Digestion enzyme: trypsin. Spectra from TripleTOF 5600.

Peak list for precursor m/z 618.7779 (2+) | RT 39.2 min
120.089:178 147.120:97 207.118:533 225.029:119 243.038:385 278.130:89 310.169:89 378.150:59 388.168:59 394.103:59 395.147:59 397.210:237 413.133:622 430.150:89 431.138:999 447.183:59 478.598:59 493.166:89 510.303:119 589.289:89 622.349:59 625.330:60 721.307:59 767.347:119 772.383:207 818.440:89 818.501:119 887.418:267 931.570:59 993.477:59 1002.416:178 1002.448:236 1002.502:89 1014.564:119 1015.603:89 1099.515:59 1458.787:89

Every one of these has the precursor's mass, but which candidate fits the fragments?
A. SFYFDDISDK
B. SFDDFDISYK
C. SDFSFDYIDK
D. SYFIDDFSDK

Option B. Matching b and y ions: 1 for A, 7 for B, 1 for C and 0 for D.

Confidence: very high, 99%
Assigned peaks: 310.169 (y2), 397.210 (y3), 510.303 (y4), 625.330 (y5), 772.383 (y6), 887.418 (y7), 1002.448 (y8), 207.118 (a2), 493.166 (int. DDFD)